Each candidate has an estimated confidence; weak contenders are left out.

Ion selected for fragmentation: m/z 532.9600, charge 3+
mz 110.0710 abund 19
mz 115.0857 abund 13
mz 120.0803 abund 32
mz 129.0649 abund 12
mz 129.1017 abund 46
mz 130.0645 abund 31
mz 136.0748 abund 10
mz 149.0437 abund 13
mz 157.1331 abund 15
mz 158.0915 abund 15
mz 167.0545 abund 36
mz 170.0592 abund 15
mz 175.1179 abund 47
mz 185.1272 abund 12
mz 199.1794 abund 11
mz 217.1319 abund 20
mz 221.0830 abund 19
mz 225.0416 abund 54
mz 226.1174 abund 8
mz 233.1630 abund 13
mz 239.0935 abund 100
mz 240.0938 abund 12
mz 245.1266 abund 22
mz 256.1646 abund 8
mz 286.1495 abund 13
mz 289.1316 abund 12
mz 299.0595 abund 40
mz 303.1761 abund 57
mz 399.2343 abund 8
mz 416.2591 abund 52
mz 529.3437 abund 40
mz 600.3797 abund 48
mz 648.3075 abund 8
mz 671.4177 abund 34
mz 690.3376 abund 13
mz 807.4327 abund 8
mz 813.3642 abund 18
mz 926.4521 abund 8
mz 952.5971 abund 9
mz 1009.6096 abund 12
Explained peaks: 175.1179 [y1 +R], 303.1761 [y3 +GA], 416.2591 [y4 +L], 529.3437 [y5 +L], 600.3797 [y6 +A], 671.4177 [y7 +A], 952.5971 [y10 +PAL], 1009.6096 [y11 +G], 129.0649 [b2 +GA], 813.3642 [b9], 926.4521 [b10 +L], 158.0915 [y1-NH3], 286.1495 [y3-NH3], 399.2343 [y4-NH3], 226.1174 [internal GPA], 256.1646 [internal ALA]
Best candidate: GATDDKGPALAALLGAR, high, 99%
Modifications: none; Molecular formula: C68H117N21O23; Monoisotopic mass: 1595.8631 Da; Share of listed intensity explained: 40%; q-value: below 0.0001; From protein: Putative Peptidase M20 (NITMOv2_4593, A0A0K2GJ51); Location: 117-133; Protein's organism: Nitrospira moscoviensis; Measured neutral mass: 1595.858 Da

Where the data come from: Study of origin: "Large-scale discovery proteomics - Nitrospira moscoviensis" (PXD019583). The sample was obtained from Nitrospira moscoviensis. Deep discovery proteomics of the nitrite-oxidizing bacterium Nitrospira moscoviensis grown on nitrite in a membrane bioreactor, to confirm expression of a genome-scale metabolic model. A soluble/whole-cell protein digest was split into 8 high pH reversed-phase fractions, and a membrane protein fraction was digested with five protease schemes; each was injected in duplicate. Sample conditions: run type: fraction series; strain: M-1; genome: NZ_CP011801.1; material: cells; medium: NOB mineral salts medium with nitrite; setting: membrane bioreactor, steady state; extract: soluble protein fraction, high pH reversed-phase fractionated; fraction: high pH fraction 6. Proteins were cut into peptides with trypsin. Instrument = Q Exactive.